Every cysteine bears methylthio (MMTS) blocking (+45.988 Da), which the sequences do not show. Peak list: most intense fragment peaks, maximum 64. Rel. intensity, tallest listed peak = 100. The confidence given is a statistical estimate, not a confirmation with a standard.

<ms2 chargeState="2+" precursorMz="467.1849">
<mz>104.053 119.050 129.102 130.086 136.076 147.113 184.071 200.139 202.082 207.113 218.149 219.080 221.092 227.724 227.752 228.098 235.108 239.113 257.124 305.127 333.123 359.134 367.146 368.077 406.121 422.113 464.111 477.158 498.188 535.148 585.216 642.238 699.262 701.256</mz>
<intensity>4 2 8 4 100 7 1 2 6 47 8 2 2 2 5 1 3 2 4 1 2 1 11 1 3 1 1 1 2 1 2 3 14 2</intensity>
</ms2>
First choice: AYGGSMCAK - almost certain, 99%
Modified residues: only the fixed ones; Molecular formula: C37H60N10O12S3; Explained intensity: 89%; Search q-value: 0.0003; From protein: Large ribosomal subunit protein eL34 (RPL34, P49207); Protein positions: 77-85; Order taken from the database: A1-Y2
Ion assignments: immonium M (104.05) | y_1-H2O (129.10) | y_1-NH3 (130.09) | immonium Y (136.08) | y_1 (147.11) | int GGS-H2O (184.07) | y_2-H2O (200.14) | int GGS (202.08) | a_2 (207.11) | y_2 (218.15) | int SM (219.08) | int YG (221.09) | b_2 (235.11) | int GGSM (333.12) | y_3 (367.15) | int SMC (368.08) | y_4 (498.19) | y_5 (585.22) | y_6 (642.24) | y_7 (699.26)

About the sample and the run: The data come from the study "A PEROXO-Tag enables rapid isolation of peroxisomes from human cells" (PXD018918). The sample was prepared from Homo sapiens. Cleavage enzyme: trypsin. MS/MS acquired on Q Exactive HF-X.